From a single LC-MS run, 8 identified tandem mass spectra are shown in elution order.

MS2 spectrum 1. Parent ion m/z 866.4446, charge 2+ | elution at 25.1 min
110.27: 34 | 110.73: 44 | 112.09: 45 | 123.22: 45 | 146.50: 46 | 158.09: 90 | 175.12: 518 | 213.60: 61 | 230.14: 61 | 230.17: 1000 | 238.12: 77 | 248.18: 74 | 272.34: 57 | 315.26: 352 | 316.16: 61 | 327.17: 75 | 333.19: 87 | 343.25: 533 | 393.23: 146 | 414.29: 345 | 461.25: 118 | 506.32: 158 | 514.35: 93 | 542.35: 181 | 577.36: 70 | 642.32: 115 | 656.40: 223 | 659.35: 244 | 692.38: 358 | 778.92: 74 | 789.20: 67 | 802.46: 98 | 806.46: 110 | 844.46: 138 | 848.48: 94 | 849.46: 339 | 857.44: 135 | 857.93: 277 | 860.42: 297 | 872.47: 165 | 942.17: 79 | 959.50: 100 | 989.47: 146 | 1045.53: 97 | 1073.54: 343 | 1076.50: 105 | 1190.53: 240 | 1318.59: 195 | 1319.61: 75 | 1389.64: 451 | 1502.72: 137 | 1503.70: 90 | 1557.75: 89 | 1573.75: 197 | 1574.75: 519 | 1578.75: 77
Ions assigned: immonium R-NH3 at 112.09, y1-NH3 at 158.09, y1 at 175.12, intact tag at 230.17, a1 at 315.26, y3-NH3 at 316.16, int. PTGA at 327.17, y3 at 333.19, b1 at 343.25, b2 at 414.29, y5 at 461.25, a3 at 514.35, b3 at 542.35, y7-NH3 at 642.32, b4 at 656.40, y7 at 659.35, p-H2O 2+ at 857.44, p-NH3 2+ at 857.93, y9 at 860.42, b6 at 872.47, b7 at 959.50, y10 at 989.47, b8 at 1073.54, y11 at 1076.50, y12 at 1190.53, y13 at 1318.59, y14 at 1389.64
Best candidate: [TMT6plex]-LAQNSESNPTGAASR
Assignment confidence: near certain
Calculated mass: 1730.8750 Da
Intensity explained: 65%

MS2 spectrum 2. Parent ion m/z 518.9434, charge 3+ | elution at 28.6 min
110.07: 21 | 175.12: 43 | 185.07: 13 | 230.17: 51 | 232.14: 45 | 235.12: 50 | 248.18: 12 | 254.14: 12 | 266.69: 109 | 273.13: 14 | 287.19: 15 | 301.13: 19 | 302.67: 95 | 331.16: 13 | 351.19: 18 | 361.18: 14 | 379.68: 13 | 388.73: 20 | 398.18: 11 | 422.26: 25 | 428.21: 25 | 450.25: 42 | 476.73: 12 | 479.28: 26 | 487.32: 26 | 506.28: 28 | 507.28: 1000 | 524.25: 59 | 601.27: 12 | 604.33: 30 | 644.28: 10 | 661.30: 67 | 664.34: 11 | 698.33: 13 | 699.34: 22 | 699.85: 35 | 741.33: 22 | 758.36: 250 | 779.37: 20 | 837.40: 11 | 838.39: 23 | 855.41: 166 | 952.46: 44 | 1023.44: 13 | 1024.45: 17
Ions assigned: y1 at 175.12, intact tag at 230.17, y2 2+ at 266.69, y4 2+ at 388.73, b2 at 506.28, b4 at 664.34, b5 at 779.37, b7 at 1023.44
Best candidate: [TMT6plex]-FESADEDK[TMT6plex]R
Assignment confidence: very likely
Calculated mass: 1553.8091 Da
Intensity explained: 11%

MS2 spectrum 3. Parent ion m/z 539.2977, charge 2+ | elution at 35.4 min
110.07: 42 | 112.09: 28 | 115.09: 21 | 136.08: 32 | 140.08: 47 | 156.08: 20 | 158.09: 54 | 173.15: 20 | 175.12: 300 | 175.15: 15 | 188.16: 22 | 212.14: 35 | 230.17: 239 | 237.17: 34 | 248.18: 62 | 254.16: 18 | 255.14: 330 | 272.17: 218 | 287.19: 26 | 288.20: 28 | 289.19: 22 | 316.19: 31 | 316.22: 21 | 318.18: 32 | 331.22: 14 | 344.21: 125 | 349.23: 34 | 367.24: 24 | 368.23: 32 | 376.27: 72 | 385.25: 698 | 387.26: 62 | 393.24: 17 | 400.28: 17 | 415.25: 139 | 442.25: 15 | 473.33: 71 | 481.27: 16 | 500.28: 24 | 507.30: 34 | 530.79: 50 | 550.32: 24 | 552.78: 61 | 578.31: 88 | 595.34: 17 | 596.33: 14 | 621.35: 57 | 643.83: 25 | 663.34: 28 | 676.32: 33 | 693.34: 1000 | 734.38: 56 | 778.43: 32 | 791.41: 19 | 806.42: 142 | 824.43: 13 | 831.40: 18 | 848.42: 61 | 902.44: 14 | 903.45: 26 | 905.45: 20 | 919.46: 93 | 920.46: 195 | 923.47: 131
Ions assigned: immonium R-NH3 at 112.09, immonium Y at 136.08, y1-NH3 at 158.09, y1 at 175.12, intact tag at 230.17, y2-H2O at 254.16, y2-NH3 at 255.14, y2 at 272.17, a1 at 316.22, b1 at 344.21, y3-NH3 at 368.23, y3 at 385.25, a2 at 387.26, b2 at 415.25, y4 at 500.28, p-NH3 2+ at 530.79, a3 at 550.32, b3 at 578.31, y5 at 663.34, b4-NH3 at 676.32, b4 at 693.34, y6 at 734.38, a5 at 778.43, b5 at 806.42
Best candidate: [TMT6plex]-NAYDIPR
Assignment confidence: very likely
Lower-ranked matches: [TMT6plex]-NAYDLPR (long shot)
Calculated mass: 1076.5817 Da
Intensity explained: 71%

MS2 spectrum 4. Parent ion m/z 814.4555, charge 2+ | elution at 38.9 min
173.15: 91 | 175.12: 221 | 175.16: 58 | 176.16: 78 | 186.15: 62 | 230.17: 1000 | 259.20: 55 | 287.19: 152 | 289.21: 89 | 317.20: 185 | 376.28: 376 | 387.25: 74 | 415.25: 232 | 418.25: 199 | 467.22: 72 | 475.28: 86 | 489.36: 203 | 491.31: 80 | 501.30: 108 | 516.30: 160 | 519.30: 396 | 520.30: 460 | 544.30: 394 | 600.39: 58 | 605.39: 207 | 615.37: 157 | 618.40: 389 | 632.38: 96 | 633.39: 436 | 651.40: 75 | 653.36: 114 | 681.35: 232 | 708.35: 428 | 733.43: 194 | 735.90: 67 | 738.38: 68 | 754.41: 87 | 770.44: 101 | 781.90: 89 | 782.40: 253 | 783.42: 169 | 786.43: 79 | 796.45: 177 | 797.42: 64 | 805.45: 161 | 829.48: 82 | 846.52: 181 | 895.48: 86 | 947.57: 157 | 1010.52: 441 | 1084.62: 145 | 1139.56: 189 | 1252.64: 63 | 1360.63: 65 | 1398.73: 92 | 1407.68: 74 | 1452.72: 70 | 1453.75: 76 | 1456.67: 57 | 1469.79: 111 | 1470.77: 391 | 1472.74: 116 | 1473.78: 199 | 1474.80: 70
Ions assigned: intact tag at 230.17, a1 at 259.20, b1 at 287.19, y1 at 376.28, a2 at 387.25, b2 at 415.25, int. HTID at 467.22, y2 at 489.36, a3 at 516.30, b3 at 544.30, y3-H2O at 600.39, y3 at 618.40, a4 at 653.36, b4 at 681.35, y4 at 733.43, a5 at 754.41, b5 at 782.40, p-H2O 2+ at 805.45, y5 at 846.52, b6 at 895.48, y6 at 947.57, b7 at 1010.52, y7 at 1084.62, b8 at 1139.56, b9 at 1252.64
Best candidate: [TMT6plex]-GQEHTIDELK[TMT6plex]
Assignment confidence: near certain
Calculated mass: 1626.8983 Da
Intensity explained: 49%

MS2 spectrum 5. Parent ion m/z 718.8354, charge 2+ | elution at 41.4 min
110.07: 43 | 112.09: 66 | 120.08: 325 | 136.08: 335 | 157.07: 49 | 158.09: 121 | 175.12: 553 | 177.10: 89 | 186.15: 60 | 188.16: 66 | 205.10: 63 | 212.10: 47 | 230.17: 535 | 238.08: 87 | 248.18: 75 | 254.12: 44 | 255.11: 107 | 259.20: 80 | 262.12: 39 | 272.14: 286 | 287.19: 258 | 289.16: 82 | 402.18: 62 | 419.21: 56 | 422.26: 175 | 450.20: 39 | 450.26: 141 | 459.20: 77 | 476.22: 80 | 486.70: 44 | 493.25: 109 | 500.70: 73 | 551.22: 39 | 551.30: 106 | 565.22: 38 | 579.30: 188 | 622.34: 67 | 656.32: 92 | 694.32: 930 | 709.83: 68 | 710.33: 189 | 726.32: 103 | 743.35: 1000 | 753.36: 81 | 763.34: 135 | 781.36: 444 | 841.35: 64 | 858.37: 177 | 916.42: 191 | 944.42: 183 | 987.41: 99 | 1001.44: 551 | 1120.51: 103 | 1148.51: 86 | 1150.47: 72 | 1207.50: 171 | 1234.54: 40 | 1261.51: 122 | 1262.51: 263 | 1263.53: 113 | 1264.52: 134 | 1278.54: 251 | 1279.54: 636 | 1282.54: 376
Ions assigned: immonium R-NH3 at 112.09, immonium F at 120.08, immonium Y at 136.08, y1-NH3 at 158.09, y1 at 175.12, int. GF-CO at 177.10, int. GF at 205.10, intact tag at 230.17, a1 at 259.20, int. FN at 262.12, y2-NH3 at 272.14, b1 at 287.19, y2 at 289.16, y3-NH3 at 419.21, a2 at 422.26, b2 at 450.26, y4-NH3 at 476.22, y4 at 493.25, a3 at 551.30, b3 at 579.30, y5 at 656.32, b4 at 694.32, p-H2O 2+ at 709.83, p-NH3 2+ at 710.33, y6-NH3 at 726.32, y6 at 743.35, a5 at 753.36, b5-H2O at 763.34, b5 at 781.36, y7-NH3 at 841.35, y7 at 858.37, a6 at 916.42, b6 at 944.42, y8 at 987.41, b7 at 1001.44, a8 at 1120.51, b8 at 1148.51, y9 at 1150.47
Best candidate: [TMT6plex]-GYEDSYGFNR
Assignment confidence: near certain
Calculated mass: 1435.6571 Da
Intensity explained: 73%

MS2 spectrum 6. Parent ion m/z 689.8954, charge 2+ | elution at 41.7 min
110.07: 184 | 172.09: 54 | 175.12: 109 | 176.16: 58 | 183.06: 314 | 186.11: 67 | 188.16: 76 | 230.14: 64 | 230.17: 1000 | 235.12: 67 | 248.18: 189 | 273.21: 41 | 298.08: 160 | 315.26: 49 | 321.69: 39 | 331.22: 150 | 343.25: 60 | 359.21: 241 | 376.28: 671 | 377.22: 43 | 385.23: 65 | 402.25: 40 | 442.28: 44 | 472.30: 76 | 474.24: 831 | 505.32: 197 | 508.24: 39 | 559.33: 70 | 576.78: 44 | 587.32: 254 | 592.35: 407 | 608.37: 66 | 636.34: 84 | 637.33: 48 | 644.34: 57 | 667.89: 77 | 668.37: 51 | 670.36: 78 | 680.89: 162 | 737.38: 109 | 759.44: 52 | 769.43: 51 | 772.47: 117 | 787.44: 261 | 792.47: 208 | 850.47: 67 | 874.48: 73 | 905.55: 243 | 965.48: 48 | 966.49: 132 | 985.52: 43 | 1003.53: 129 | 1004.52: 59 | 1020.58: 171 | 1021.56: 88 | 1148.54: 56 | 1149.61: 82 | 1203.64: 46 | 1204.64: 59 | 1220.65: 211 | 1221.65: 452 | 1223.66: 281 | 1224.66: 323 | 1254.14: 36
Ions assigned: intact tag at 230.17, a1 at 331.22, b1 at 359.21, y1 at 376.28, b2 at 474.24, y2 at 505.32, a3 at 559.33, b3 at 587.32, y3 at 592.35, b4-H2O at 670.36, p-H2O 2+ at 680.89, b5-H2O at 769.43, b5 at 787.44, y5 at 792.47, y6 at 905.55, y7 at 1020.58
Best candidate: [TMT6plex]-EDLTVSEK[TMT6plex]
Assignment confidence: near certain
Calculated mass: 1377.7757 Da
Intensity explained: 51%

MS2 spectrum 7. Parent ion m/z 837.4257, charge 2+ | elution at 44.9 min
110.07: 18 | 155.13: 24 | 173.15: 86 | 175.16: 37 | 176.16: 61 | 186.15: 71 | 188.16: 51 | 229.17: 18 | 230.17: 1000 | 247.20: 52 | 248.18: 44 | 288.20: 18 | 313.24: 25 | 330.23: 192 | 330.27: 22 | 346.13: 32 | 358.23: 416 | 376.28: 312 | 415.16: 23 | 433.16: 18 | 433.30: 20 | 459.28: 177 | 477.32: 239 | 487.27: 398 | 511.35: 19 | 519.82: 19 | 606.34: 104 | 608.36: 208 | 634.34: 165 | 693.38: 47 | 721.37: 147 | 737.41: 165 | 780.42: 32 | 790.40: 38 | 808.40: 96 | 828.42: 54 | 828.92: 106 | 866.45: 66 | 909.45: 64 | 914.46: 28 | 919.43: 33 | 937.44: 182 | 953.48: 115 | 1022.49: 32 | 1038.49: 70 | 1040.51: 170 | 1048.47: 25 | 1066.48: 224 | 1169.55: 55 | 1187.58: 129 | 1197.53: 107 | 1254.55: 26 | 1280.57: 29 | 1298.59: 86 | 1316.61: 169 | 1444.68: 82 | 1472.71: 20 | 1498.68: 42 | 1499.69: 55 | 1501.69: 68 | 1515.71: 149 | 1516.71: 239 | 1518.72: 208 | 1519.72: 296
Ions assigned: intact tag at 230.17, a1 at 330.23, int. SEE at 346.13, b1 at 358.23, y1 at 376.28, int. SSEE at 433.16, a2 at 459.28, y2 at 477.32, b2 at 487.27, a3 at 606.34, y3 at 608.36, b3 at 634.34, a4 at 693.38, b4 at 721.37, y4 at 737.41, b5-H2O at 790.40, b5 at 808.40, p-H2O 2+ at 828.42, p-NH3 2+ at 828.92, y5 at 866.45, a6 at 909.45, b6-H2O at 919.43, b6 at 937.44, y6 at 953.48, y7-H2O at 1022.49, a7 at 1038.49, y7 at 1040.51, b7-H2O at 1048.47, b7 at 1066.48, y8 at 1187.58, b8 at 1197.53, b9-H2O at 1280.57, b9 at 1298.59
Best candidate: [TMT6plex]-QEFSSEEMTK[TMT6plex]
Assignment confidence: near certain
Calculated mass: 1672.8384 Da
Intensity explained: 72%

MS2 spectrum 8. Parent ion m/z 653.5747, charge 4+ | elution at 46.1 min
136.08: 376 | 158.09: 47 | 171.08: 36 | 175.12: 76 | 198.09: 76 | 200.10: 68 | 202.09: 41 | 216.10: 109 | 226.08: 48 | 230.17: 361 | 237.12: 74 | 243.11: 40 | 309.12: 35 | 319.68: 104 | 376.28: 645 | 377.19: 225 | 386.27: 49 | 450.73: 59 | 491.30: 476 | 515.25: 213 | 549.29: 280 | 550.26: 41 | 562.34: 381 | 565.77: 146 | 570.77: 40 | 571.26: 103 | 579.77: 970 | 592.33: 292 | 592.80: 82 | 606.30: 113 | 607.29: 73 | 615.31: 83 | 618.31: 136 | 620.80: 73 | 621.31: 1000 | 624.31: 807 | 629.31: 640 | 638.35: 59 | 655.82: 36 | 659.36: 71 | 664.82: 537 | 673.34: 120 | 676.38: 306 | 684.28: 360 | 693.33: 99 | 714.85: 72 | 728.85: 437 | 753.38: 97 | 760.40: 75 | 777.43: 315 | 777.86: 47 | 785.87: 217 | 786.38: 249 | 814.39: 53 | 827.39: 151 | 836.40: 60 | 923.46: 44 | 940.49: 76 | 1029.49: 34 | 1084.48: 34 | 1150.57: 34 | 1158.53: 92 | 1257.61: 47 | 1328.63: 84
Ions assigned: immonium Y at 136.08, int. NT-H2O at 198.09, int. AQ at 200.10, int. NT at 216.10, intact tag at 230.17, int. QN at 243.11, b3 2+ at 319.68, y1 at 376.28, b4 2+ at 377.19, b1 at 386.27, b5 2+ at 450.73, y2 at 491.30, b6 2+ at 515.25, y3 at 562.34, b7-H2O 2+ at 570.77, b7-NH3 2+ at 571.26, b7 2+ at 579.77, b8 2+ at 629.31, b3 at 638.35, b9-H2O 2+ at 655.82, y4-NH3 at 659.36, b9 2+ at 664.82, y4 at 676.38, b10 2+ at 728.85, b4 at 753.38, y5-NH3 at 760.40, y5 at 777.43, b11 2+ at 785.87, b11 2+ isotope at 786.38, b12-H2O 2+ at 827.39, b12 2+ at 836.40, y6-NH3 at 923.46, y6 at 940.49, b6 at 1029.49, b7 at 1158.53, b8 at 1257.61, b9 at 1328.63
Best candidate: [TMT6plex]-RHDDFEEVAQNTYTNADK[TMT6plex]
Assignment confidence: near certain
Calculated mass: 2610.2716 Da
Intensity explained: 65%

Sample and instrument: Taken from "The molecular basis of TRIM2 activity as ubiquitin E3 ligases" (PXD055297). Organisms in this study: Homo sapiens and Mus musculus. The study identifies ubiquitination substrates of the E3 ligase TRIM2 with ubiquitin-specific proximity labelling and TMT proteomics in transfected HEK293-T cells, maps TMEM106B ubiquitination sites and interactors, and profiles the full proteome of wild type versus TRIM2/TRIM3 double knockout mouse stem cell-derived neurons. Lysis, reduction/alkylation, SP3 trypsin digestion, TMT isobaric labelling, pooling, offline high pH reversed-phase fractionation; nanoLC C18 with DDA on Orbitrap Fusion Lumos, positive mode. Sample details: method: TMT isobaric labelling, high pH reversed-phase fractionation, nanoLC-MS/MS DDA; fraction: fraction 7. Enzyme used for proteolysis: trypsin. Fragmentation: HCD.